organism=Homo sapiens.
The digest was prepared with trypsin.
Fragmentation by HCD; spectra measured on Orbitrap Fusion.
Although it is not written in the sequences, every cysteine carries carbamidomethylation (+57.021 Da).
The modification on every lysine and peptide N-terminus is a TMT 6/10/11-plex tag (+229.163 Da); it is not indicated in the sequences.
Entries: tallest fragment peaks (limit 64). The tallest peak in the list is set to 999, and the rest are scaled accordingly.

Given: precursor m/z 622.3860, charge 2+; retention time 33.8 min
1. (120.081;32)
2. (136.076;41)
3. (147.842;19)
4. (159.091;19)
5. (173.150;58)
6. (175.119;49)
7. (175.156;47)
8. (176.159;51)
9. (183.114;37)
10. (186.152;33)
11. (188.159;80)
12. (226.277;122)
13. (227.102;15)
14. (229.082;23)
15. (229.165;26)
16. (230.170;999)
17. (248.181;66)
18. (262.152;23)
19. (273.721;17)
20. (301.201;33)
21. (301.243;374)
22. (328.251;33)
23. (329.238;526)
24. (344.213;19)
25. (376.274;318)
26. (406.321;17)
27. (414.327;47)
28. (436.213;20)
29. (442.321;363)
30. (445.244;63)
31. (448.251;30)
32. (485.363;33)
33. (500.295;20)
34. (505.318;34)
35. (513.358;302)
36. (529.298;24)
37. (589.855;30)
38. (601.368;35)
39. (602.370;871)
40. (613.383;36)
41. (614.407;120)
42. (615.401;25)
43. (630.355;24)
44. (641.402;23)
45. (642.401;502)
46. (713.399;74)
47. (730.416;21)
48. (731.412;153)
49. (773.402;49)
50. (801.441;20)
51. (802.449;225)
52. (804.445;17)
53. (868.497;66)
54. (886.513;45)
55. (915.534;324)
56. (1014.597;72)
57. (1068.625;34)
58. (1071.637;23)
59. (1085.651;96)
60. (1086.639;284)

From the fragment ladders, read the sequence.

Neutral mass 1242.757 Da (precursor m/z 622.3860, 2+).

y series, read from the C-terminus, beginning at water plus a proton (19.018):
y1 376.274: +357.256 = K(+229.16)
y2 505.318: +129.044 = E
y3 602.370: +97.052 = P
y4 731.412: +129.042 = E
y5 802.449: +71.037 = A
y6 915.534: +113.085 = L/I
Going from the last y ion to the whole peptide (MH+): 328.23 = V with the terminal +229.16

Beginning at a proton (1.007), read the b ions from the N-terminus:
b1 329.238: +328.231 = V with the terminal +229.16
b2 442.321: +113.083 = L/I
b3 513.358: +71.037 = A
b4 642.401: +129.043 = E
b6 868.497: +226.096 = a gap that may be E + P (this step gives no order)
Interval from the last b ion to the full peptide (MH+ less H2O): 357.26 = K(+229.16)

VLAEPEK matches; calculated mass 1242.759 Da. The ladders do not distinguish L from I.

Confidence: 0.99
Peak identities:
230.170 whole tag
602.370 y(3)
329.238 b(1)
642.401 b(4)
301.243 a(1)
442.321 b(2)
915.534 y(6)
376.274 y(1)
513.358 b(3)
802.449 y(5)
731.412 y(4)
614.407 a(4)
713.399 y(4)-H2O
868.497 b(6)
414.327 a(2)
613.383 precursor-H2O++
505.318 y(2)
485.363 a(3)
227.102 int(EP)